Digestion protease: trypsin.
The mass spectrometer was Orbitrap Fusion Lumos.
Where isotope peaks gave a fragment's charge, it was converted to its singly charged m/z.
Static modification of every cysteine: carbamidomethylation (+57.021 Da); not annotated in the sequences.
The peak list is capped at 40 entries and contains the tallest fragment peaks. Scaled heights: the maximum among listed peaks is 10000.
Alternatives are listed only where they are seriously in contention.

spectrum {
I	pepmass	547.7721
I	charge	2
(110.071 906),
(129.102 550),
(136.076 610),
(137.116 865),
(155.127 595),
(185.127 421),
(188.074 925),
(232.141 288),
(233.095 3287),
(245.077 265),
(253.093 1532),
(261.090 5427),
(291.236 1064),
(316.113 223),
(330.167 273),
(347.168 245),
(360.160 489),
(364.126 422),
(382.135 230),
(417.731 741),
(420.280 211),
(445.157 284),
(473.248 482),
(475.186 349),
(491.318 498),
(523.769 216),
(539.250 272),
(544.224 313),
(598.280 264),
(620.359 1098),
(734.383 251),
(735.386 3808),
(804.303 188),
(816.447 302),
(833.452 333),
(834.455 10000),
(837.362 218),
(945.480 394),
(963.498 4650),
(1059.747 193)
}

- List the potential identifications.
  - MEVDEAEK[Label:13C(6)15N(2)]K[Label:13C(6)15N(2)] [99%]

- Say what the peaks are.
  y1-H2O = 137.116, y1 = 155.127, a2 = 233.095, int DE = 245.077, b2 = 261.090, y2 = 291.236, int DEA = 316.113, b3 = 360.160, y7++ = 417.731, y3 = 420.280, int DEAE = 445.157, y8-H2O++ = 473.248, b4 = 475.186, y4 = 491.318, y5 = 620.359, y6 = 735.386, b7 = 804.303, y7-H2O = 816.447, y7 = 834.455, y8-H2O = 945.480, y8 = 963.498